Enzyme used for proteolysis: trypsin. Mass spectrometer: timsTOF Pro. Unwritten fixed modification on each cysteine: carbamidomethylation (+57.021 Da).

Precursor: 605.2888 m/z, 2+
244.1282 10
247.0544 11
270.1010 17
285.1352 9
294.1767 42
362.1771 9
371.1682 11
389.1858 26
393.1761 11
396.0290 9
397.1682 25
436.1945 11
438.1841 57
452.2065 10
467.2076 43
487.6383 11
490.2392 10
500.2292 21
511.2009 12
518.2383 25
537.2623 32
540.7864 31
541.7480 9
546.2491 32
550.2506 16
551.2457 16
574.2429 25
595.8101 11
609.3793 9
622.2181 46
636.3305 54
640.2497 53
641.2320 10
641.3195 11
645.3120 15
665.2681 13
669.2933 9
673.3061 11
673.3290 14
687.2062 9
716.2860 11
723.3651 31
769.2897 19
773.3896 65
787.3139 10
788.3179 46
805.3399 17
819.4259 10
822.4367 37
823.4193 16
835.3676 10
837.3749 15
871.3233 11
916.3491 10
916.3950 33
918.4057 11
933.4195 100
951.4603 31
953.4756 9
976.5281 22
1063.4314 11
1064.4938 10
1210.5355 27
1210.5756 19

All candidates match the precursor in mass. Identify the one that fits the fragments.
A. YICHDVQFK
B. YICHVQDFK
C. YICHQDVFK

Option B, YICHVQDFK. Matching the b and y ions to the spectrum gives 7 for A, 9 for B and 7 for C.

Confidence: confident
Fragment ions: 294.1767 y(2), 537.2623 y(4), 636.3305 y(5), 773.3896 y(6), 933.4195 y(7), 467.2076 y(7)^2, 574.2429 b(4), 673.3061 b(5), 916.3950 b(7), 546.2491 a(4), 645.3120 a(5)